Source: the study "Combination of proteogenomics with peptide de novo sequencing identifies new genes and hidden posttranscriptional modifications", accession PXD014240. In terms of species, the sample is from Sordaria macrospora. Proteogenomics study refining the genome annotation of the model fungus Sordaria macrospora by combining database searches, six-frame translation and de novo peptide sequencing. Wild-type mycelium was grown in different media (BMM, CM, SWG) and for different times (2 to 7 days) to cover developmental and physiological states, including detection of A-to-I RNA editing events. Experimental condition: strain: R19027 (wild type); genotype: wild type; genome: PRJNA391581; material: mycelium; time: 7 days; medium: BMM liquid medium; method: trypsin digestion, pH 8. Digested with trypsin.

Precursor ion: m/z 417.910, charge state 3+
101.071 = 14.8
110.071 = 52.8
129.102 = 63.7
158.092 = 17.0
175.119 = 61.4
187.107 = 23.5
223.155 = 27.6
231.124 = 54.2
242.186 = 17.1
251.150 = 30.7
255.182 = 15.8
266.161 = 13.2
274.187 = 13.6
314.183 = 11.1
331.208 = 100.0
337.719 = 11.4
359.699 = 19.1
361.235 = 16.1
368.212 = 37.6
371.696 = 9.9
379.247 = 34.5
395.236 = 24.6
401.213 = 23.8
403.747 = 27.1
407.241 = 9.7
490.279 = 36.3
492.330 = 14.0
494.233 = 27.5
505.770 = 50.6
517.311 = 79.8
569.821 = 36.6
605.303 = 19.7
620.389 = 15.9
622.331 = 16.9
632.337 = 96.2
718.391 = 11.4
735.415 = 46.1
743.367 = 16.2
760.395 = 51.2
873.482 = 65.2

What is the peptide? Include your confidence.
  IKHIQDVSGVR | 99%

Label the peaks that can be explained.
imm. Q	101.071
imm. H	110.071
y1-NH3	158.092
y1	175.119
internal VS	187.107
internal HI-CO	223.155
b2	242.186
internal HI	251.150
internal KH	266.161
y2	274.187
y3-NH3	314.183
y3	331.208
b6-NH3++	359.699
b3-H2O	361.235
b6++	368.212
y7-H2O++	371.696
b3	379.247
y4-NH3	401.213
b4	492.330
internal HIQD	494.233
y9++	505.770
y5	517.311
y10++	569.821
b5	620.389
y6	632.337
b6-NH3	718.391
b6	735.415
y7-NH3	743.367
y7	760.395
y8	873.482